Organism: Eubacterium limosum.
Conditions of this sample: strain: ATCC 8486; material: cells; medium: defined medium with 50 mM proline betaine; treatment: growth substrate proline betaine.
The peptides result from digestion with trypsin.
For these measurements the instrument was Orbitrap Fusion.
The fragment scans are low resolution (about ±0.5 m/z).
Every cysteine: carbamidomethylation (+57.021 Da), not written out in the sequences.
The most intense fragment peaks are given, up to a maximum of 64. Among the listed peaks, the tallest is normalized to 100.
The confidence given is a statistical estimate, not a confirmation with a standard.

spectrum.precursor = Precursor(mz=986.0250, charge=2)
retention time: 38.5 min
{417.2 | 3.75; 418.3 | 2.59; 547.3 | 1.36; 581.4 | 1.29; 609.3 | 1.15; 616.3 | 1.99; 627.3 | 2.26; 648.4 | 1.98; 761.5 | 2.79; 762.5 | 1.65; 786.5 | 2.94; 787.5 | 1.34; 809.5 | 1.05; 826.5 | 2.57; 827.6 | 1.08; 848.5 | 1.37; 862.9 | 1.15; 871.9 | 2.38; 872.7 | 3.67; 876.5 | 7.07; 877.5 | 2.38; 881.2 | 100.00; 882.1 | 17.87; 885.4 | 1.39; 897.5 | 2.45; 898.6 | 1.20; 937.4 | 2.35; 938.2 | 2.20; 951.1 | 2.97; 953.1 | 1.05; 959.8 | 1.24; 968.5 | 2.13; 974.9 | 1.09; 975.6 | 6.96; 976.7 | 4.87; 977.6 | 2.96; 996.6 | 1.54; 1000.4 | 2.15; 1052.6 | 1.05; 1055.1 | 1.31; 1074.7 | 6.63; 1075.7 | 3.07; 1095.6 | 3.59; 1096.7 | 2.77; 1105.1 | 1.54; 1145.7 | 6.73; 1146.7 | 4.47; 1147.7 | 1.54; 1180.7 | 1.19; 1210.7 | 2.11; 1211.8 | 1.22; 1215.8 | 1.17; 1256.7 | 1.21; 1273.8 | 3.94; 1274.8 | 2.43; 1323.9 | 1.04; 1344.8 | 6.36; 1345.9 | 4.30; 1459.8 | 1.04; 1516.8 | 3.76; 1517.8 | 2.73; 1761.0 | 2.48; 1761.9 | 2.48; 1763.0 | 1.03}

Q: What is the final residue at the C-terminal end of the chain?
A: Lysine (K).

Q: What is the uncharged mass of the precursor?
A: By the relation M = (m/z − 1.00728) × 2, M is 1970.035 Da.

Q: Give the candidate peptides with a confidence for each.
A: PLPFGDAQAVVDLTELTGK, probability 0.99

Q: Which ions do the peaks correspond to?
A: {"418.3": "y4", "627.3": "b6", "648.4": "y6", "761.5": "y7", "762.5": "y7 iso1", "826.5": "b8", "827.6": "b8 iso1", "876.5": "y8", "877.5": "y8 iso1", "881.2": "y17++", "897.5": "b9", "898.6": "b9 iso1", "937.4": "y18++", "968.5": "a10", "975.6": "y9", "976.7": "y9 iso1", "996.6": "b10", "1074.7": "y10", "1075.7": "y10 iso1", "1095.6": "b11", "1096.7": "b11 iso1", "1145.7": "y11", "1146.7": "y11 iso1", "1210.7": "b12", "1211.8": "b12 iso1", "1273.8": "y12", "1274.8": "y12 iso1", "1344.8": "y13", "1345.9": "y13 iso1", "1516.8": "y15", "1517.8": "y15 iso1", "1761.0": "y17", "1761.9": "y17 iso1"}

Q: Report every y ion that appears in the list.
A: y4, y6, y7, y8, y9, y10, y11, y12, y13, y15, y17 and y18.